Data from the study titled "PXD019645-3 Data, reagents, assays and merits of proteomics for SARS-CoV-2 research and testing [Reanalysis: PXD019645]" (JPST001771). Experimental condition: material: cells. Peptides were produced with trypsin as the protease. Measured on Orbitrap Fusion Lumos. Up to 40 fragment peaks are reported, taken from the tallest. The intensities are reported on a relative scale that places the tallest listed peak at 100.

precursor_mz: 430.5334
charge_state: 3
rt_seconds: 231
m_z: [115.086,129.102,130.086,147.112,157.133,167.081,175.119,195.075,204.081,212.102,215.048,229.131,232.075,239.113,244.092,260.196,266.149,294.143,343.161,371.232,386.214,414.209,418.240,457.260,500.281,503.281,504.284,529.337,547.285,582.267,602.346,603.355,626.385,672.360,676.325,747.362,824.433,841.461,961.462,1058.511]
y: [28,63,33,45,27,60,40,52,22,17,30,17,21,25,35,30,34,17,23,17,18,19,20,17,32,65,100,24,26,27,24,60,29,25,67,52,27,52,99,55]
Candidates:
#1 AC[Carbamidomethyl]PPDKMEVDK (very likely)
Mods: carbamidomethylation on C2 | Molecular formula: C53H88N14O19S2 | Theoretical neutral mass: 1288.5792 Da | Precursor error: -0.6 ppm | Intensity explained: 23% | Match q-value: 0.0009 | Stretches of unproven order: A1-C2, P4-D10
Peak identities: y1-H2O+ (129.102), y1-NH3+ (130.086), y1+ (147.112), a2+ (204.081), b2+ (232.075), y8+ (961.462), y9+ (1058.511)